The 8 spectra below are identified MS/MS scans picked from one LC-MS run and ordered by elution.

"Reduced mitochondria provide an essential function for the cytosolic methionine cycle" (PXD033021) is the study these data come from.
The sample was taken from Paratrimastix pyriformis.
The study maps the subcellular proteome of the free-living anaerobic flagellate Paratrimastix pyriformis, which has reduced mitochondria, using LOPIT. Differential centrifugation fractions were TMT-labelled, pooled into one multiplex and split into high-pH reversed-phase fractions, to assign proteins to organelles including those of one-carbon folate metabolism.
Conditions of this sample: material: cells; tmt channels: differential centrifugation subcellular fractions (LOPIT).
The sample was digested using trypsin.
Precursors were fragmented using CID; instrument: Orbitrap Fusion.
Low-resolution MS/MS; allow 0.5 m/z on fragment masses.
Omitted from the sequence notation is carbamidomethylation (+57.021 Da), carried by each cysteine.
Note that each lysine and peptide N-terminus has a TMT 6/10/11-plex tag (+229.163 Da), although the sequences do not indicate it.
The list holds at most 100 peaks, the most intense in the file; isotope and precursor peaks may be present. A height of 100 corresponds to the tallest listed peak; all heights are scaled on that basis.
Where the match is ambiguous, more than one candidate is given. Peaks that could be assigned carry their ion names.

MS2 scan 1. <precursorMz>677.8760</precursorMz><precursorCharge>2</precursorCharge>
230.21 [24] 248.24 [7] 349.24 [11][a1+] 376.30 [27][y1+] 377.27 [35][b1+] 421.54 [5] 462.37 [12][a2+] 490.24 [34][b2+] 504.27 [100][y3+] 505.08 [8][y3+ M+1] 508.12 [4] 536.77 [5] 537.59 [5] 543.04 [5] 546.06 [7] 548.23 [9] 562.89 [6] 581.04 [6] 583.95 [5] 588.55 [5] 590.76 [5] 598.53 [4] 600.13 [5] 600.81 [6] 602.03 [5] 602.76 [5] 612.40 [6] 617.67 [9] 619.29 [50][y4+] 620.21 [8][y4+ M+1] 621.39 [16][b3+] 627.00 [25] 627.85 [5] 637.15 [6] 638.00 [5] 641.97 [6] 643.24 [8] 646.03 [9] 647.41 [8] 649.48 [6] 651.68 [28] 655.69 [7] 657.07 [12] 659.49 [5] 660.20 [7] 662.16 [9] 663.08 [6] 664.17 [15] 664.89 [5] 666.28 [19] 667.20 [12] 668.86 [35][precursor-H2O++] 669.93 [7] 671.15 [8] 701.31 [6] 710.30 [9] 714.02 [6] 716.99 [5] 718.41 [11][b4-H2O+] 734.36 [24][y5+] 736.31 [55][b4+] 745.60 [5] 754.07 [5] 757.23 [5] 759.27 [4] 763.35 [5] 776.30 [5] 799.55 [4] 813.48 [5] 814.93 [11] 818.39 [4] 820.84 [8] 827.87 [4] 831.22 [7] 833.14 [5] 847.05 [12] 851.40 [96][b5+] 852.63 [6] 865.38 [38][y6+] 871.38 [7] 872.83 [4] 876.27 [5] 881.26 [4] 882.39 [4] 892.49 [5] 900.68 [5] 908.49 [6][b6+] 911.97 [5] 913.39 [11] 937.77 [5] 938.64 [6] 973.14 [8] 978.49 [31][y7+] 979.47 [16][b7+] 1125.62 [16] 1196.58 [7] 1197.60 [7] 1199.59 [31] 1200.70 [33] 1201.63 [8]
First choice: FIMDN[Deamidated]GAK
Confidence: 99%
Share of listed intensity explained: 49%
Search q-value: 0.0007

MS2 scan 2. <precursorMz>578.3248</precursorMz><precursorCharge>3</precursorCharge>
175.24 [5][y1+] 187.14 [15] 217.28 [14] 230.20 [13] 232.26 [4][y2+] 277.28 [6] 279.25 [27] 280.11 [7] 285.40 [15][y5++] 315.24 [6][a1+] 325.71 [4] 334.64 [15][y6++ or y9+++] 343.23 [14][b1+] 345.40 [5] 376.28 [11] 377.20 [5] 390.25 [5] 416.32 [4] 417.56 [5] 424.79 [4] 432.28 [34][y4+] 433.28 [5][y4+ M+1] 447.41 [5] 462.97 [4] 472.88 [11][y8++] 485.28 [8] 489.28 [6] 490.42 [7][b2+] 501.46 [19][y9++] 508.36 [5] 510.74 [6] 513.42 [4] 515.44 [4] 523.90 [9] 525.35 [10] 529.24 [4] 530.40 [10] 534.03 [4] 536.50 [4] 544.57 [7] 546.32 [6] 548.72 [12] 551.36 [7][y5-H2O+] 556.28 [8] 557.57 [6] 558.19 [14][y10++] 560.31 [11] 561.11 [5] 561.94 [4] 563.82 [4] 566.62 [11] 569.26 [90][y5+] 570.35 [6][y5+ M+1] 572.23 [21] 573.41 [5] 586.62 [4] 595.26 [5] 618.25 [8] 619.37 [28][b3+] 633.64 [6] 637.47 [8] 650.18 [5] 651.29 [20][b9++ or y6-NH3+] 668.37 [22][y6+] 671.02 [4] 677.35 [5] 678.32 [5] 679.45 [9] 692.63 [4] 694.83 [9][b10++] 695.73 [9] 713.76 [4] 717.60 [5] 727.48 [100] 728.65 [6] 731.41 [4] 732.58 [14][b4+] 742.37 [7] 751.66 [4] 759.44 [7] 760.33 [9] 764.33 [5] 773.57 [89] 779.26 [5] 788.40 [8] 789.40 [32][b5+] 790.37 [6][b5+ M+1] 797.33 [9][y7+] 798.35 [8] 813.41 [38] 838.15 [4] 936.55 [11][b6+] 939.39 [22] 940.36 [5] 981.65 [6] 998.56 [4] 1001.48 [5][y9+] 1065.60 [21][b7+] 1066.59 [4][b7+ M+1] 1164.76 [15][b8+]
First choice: LFQ[Deamidated]IGFEVHSLGR
Confidence: 98%
Share of listed intensity explained: 39%
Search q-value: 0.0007

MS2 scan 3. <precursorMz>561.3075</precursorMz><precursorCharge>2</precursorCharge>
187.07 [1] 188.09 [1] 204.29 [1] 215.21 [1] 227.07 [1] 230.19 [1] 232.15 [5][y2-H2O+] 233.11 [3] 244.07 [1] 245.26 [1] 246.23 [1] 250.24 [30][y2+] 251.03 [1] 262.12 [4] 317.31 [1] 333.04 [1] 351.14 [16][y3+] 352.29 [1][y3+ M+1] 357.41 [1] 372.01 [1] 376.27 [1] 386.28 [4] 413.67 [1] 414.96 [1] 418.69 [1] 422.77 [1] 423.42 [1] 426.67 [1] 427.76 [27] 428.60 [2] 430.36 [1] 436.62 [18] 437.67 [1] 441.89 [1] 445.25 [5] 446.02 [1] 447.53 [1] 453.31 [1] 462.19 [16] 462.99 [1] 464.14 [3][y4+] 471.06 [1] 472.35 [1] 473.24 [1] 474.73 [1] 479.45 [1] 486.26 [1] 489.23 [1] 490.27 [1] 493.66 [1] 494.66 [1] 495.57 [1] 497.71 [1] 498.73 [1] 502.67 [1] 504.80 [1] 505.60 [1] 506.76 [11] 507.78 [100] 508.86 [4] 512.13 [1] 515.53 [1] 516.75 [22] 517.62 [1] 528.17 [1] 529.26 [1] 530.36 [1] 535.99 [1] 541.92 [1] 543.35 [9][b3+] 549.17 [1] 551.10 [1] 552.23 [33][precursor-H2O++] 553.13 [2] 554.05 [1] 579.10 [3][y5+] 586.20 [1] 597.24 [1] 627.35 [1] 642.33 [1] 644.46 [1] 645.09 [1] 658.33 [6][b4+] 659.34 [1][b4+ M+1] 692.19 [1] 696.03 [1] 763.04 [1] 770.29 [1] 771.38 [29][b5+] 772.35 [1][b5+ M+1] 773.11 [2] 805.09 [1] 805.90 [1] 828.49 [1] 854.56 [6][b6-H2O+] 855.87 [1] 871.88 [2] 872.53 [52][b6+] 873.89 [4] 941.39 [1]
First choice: SLLDLTCA
Confidence: 99%
Share of listed intensity explained: 42%
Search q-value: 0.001

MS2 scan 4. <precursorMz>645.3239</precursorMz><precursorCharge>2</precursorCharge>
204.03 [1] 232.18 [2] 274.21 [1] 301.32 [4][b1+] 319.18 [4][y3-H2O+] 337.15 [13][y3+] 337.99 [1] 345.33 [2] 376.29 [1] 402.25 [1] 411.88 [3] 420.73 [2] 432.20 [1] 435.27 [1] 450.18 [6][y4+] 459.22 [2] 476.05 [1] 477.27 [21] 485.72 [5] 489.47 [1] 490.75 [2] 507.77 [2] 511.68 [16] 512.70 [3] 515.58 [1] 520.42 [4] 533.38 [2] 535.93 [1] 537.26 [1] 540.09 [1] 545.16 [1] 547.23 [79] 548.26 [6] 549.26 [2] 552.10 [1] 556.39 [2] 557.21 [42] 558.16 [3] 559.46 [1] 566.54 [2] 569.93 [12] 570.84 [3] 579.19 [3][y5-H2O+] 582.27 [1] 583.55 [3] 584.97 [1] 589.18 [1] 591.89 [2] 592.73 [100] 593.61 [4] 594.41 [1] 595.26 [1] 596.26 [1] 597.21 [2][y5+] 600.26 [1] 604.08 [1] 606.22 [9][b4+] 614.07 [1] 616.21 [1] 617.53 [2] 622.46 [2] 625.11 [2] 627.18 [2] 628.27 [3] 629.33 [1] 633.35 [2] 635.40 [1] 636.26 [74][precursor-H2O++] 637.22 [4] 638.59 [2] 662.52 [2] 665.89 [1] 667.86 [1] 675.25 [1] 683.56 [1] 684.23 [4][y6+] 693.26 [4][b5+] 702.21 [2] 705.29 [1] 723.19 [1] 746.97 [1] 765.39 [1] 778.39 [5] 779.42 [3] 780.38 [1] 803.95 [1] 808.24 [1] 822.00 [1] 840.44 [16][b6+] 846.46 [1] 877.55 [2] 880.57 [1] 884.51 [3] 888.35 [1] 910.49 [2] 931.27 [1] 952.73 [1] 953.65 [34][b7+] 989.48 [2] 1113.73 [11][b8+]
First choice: ATGFSFLCAS
Confidence: 99%
Share of listed intensity explained: 31%
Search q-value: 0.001

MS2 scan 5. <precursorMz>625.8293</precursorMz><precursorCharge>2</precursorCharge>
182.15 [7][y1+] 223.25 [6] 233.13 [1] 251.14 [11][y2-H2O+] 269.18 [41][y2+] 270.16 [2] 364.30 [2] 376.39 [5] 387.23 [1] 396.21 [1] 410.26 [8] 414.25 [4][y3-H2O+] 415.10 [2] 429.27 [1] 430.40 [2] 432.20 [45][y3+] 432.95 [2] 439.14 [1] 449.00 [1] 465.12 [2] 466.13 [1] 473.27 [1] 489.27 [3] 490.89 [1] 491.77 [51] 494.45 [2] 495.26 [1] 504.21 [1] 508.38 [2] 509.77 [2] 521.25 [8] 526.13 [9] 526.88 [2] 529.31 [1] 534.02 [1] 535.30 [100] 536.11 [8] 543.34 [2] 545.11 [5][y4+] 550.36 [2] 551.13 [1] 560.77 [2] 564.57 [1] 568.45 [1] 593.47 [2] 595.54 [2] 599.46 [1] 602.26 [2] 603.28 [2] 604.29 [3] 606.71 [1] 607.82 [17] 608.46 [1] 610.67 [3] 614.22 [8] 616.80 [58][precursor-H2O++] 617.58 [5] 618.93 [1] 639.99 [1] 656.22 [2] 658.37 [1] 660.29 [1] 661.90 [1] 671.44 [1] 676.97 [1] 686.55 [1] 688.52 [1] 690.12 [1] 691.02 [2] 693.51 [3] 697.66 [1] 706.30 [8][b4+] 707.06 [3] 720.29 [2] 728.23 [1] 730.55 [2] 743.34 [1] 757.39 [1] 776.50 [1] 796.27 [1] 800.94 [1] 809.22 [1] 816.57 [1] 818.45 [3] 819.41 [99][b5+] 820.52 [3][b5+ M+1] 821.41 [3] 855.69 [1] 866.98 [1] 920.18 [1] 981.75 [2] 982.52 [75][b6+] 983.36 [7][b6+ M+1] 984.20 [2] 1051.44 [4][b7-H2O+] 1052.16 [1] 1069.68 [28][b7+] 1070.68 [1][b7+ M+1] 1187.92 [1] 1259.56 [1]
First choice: TFDLIYSY
Confidence: 99%
Share of listed intensity explained: 54%
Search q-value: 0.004

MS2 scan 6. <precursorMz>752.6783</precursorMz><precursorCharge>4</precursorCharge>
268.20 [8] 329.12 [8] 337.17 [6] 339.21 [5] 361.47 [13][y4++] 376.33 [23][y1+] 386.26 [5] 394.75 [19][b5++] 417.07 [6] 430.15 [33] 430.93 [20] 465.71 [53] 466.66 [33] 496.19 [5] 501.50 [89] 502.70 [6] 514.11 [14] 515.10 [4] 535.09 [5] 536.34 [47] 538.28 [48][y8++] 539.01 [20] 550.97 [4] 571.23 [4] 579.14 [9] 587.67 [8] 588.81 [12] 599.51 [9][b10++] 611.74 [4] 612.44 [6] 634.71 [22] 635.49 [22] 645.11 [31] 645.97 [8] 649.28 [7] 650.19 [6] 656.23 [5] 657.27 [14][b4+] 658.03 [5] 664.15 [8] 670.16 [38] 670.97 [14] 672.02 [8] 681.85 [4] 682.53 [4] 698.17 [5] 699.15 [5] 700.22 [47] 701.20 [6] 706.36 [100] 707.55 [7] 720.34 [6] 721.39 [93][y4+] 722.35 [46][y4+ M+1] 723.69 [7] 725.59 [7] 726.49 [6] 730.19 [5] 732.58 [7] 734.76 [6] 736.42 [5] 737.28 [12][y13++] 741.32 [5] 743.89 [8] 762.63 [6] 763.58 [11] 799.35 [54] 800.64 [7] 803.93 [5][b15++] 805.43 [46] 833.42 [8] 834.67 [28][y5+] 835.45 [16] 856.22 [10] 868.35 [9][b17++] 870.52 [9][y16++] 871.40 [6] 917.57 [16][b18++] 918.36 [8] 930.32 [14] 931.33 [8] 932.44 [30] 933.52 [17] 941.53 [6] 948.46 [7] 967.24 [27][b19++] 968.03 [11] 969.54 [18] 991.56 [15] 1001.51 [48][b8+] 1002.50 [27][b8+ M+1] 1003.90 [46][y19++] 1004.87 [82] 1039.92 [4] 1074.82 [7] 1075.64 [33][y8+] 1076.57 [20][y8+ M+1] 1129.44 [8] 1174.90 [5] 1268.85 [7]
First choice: AMPQMAAAPVAAPVAGAVVPGSLPTFK
Confidence: 90%
Share of listed intensity explained: 31%
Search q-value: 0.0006

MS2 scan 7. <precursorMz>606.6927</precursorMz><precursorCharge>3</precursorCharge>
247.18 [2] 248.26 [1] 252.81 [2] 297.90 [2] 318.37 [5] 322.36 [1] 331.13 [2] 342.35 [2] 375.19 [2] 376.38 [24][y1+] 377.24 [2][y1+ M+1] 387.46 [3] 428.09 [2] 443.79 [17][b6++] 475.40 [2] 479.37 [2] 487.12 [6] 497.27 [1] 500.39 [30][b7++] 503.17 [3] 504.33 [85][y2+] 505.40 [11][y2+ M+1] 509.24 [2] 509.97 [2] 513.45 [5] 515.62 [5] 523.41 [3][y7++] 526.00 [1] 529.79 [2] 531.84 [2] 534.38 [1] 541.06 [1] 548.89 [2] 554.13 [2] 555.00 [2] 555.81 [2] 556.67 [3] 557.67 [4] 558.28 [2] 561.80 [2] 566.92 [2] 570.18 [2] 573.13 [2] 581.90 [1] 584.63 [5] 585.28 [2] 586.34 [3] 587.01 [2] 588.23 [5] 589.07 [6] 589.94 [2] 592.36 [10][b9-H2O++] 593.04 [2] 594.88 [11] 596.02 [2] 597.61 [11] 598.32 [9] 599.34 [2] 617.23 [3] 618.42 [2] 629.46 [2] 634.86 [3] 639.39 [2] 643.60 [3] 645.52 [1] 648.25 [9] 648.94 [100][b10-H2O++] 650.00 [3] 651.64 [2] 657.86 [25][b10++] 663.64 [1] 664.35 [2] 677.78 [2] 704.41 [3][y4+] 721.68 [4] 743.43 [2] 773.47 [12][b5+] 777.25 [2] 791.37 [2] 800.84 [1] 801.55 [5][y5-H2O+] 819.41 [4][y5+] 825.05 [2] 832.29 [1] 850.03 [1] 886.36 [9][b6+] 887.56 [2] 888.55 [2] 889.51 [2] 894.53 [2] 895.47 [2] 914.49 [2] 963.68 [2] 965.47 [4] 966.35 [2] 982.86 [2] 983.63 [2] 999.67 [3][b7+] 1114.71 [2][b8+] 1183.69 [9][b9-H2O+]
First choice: N[Deamidated]DLSILLDSIQK
Confidence: 95%
Share of listed intensity explained: 62%
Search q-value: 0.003

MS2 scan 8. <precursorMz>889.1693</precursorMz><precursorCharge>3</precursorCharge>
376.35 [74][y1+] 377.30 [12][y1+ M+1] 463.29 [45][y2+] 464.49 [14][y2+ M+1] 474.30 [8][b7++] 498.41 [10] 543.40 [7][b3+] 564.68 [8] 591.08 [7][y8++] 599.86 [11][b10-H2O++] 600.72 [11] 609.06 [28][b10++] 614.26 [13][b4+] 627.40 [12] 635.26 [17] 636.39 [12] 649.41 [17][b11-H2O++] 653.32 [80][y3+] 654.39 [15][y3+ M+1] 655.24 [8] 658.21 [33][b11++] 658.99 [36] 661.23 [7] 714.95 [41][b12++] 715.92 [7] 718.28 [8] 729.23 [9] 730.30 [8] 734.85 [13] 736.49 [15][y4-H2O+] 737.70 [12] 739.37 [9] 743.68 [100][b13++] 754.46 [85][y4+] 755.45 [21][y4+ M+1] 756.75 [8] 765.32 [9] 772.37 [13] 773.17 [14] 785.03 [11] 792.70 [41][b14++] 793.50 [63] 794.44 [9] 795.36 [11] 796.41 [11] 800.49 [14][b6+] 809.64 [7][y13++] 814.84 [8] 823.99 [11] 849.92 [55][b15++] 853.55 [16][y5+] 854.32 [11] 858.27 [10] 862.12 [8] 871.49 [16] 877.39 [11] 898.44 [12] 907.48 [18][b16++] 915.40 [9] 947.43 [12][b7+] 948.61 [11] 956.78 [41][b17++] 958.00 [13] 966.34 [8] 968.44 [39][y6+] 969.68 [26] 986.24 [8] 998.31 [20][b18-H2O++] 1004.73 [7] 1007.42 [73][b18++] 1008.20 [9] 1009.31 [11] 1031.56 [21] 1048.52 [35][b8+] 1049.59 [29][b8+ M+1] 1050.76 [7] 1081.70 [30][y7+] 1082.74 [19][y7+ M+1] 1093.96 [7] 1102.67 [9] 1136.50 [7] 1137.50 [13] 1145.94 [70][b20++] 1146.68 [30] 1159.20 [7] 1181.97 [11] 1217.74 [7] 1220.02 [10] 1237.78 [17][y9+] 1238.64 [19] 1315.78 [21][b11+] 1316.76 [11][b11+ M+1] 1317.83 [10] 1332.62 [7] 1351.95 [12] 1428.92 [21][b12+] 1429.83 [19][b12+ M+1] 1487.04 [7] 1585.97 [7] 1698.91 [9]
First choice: LSLADAM[Oxidation]TPAVIGVIDVTW[Trp->Kynurenin]SK
Confidence: 90%
Share of listed intensity explained: 63%
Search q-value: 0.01